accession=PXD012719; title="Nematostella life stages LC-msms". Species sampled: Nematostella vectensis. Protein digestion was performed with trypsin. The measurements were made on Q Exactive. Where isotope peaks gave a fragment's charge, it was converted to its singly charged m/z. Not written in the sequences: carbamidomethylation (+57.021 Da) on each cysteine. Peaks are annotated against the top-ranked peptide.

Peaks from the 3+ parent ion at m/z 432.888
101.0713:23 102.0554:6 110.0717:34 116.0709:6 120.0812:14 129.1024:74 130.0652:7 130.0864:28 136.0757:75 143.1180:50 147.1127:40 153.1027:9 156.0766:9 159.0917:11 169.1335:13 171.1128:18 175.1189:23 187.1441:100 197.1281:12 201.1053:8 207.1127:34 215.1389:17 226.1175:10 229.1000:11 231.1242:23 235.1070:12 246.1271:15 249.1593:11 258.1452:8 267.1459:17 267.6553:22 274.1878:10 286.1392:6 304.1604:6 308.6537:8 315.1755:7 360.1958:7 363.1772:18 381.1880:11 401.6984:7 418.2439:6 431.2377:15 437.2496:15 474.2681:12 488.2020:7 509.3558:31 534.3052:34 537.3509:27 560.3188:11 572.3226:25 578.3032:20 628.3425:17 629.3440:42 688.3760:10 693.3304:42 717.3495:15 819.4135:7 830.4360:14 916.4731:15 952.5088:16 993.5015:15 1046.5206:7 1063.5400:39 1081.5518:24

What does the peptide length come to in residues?
10 residues in total.

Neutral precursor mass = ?
Mass (neutral) 1295.642 Da, computed as (m/z − 1.00728) × 3.

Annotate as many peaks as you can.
[(101.0713, "immonium Q"), (110.0717, "immonium H"), (129.1024, "y1-H2O"), (130.0864, "y1-NH3"), (147.1127, "y1"), (159.0917, "immonium W"), (226.1175, "b2-H2O"), (363.1772, "b3-H2O"), (381.1880, "b3"), (401.6984, "y6-NH3 2+"), (560.3188, "y4"), (688.3760, "y5"), (819.4135, "y6"), (916.4731, "y7")]

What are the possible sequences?
DKHPMQWNIK, very strong

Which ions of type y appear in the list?
y1, y4, y5, y6 and y7.

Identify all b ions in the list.
b3.

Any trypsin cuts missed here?
Missed cleavage count: 1; located after K2.

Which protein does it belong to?
Alpha-mannosidase (NEMVEDRAFT_v1g244860, A7SFA1), residues 940 to 949.